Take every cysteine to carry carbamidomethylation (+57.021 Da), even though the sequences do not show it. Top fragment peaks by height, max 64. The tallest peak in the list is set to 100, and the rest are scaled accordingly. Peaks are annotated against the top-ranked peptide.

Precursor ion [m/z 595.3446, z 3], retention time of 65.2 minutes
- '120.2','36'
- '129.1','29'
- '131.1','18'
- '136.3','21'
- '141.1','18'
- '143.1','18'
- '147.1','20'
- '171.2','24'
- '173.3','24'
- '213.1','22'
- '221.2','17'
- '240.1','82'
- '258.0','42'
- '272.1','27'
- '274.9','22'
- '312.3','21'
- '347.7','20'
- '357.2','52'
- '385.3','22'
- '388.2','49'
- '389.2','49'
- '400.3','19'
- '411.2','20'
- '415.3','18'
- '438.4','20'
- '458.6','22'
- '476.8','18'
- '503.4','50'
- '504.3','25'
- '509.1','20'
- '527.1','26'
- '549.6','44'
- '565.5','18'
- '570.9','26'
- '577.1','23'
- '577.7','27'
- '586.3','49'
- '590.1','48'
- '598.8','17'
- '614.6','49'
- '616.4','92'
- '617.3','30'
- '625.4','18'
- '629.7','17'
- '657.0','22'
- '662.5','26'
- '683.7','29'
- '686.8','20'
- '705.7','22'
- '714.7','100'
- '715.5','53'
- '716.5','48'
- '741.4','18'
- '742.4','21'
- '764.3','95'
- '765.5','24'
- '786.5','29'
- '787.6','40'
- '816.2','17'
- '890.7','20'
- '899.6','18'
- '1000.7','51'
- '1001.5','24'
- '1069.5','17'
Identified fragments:
y14²⁺	714.7
y15²⁺	764.3
y6	616.4
y7	715.5
b4	357.2
y10	1000.7
y5	503.4
y4	388.2
y6 isotope	617.3
y8	786.5
y1-H2O	129.1
y10 isotope	1001.5
y1	147.1
b2-H2O	141.1
b9	899.6
a2	131.1
b11	1069.5
y12²⁺	629.7
Peptide call: GTVVGIEKDVAVIDIGAK
Confidence: very high
Close rivals: none in contention
Calculated mass: 1783.0091 Da
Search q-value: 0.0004
Taxon: Methylorubrum extorquens
Order not fixed by the main ion series: G1-V3, G5-I6, E7-K8, I15-A17

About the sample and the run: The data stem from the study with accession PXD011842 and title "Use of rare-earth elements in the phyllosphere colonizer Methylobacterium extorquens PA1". Sample source (organism): Methylorubrum extorquens PA1. Experimental condition: strain: PA1; material: bacterial cells; setting: in planta (Arabidopsis thaliana phyllosphere). Proteins were cut into peptides with trypsin. The spectra come from Orbitrap Fusion, and fragmentation was by HCD. The fragment scans are low resolution (about ±0.5 m/z).